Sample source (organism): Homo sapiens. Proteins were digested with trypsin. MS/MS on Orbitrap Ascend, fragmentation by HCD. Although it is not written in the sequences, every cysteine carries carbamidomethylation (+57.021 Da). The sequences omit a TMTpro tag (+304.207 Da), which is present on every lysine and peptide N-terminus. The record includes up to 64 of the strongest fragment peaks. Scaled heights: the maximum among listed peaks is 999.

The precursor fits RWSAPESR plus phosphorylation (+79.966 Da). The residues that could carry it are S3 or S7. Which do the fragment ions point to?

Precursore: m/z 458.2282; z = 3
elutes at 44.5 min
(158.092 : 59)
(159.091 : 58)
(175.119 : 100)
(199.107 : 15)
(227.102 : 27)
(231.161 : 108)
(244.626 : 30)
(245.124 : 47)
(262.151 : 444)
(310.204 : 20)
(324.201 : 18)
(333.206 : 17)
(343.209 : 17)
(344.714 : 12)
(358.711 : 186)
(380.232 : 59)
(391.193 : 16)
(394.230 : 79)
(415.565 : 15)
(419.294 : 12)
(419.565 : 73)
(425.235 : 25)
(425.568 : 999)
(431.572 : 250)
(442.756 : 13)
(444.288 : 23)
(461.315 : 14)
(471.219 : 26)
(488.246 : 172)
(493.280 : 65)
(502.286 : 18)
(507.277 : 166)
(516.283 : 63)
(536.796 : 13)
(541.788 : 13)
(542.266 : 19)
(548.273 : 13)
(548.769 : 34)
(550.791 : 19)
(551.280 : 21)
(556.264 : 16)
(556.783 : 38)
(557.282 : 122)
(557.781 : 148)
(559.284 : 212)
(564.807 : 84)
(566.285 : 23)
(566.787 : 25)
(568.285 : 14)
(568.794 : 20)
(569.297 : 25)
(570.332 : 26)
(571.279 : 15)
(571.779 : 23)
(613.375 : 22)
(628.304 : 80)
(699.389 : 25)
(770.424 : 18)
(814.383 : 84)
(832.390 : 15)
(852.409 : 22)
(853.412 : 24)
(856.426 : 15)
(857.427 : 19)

The site turns out to be S3: RWS[+79.9663]APESR. y2 at 262.151, y4 at 488.246 and y5 at 559.284: consistent with S3, not with S7.

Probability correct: 0.99
Assignments: y1 (175.119) | y2 (262.151) | y3 (391.193) | y4 (488.246) | y4++ (244.626) | y5 (559.284) | b1 (461.315) | b1++ (231.161) | b2++ (324.201) | b6++ (556.264) | y1-NH3 (158.092) | y2-NH3 (245.124) | y4-NH3 (471.219) | y6-H3PO4 (628.304) | b3-H3PO4++ (358.711) | b4-H3PO4++ (394.230) | b5-H3PO4++ (442.756) | b6-H3PO4++ (507.277) | b7-H3PO4++ (550.791) | parent-H3PO4+++ (425.568) | int PE-CO (199.107) | int PE (227.102) | imm W (159.091)